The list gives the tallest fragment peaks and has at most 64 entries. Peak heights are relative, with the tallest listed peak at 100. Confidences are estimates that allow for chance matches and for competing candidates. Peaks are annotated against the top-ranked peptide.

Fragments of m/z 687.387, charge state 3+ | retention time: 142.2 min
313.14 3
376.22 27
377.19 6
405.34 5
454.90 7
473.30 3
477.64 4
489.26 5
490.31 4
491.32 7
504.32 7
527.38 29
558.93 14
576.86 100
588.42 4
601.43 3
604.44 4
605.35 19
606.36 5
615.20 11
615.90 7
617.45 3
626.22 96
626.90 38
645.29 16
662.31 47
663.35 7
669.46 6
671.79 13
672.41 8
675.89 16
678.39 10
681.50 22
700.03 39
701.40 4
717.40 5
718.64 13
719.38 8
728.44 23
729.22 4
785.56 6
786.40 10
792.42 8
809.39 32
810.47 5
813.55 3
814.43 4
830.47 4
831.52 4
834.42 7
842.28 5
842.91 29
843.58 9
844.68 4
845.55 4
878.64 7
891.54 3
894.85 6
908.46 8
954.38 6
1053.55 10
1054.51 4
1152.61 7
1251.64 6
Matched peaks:
376.22 → y1 +K[TMT6plex]
491.32 → y2 +D
605.35 → y3 +N
662.31 → y4 +G
809.39 → y5 +F
908.46 → y6 +V
504.32 → y7++ +V
954.38 → b7
1053.55 → b8 +V
527.38 → b8++
1152.61 → b9 +V
576.86 → b9++
1251.64 → b10 +V
626.22 → b10++
700.03 → b11++ +F
728.44 → b12++ +G
785.56 → b13++ +N
842.91 → b14++ +D
473.30 → y2-H2O
645.29 → y4-NH3
792.42 → y5-NH3
719.38 → b12-H2O++
786.40 → y13-NH3++ or y13-H2O++
681.50 → p-H2O+++
377.19 → y1 iso1
606.36 → y3 iso1
663.35 → y4 iso1
810.47 → y5 iso1
1054.51 → b8 iso1
Rank 1: [TMT6plex]-LEPDNVGVVVFGNDK[TMT6plex] 0.99
PTMs: a TMT 6/10/11-plex tag on the N-terminus and a TMT 6/10/11-plex tag on K15
Formula: C87[13C]8H152N20[15N]2O28
Explained intensity: 70%
Backbone bonds with an ion: 8 of 14
Taxon: Homo sapiens
Precursor neutral mass: 2059.139 Da
Residues the ladder does not order: L1-G7

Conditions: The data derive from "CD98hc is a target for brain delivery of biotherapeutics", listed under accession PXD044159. Sample species: Homo sapiens. Proteolysis: trypsin. Spectra from Orbitrap Fusion, fragmentation method CID. Fragment m/z values are accurate only to about 0.5.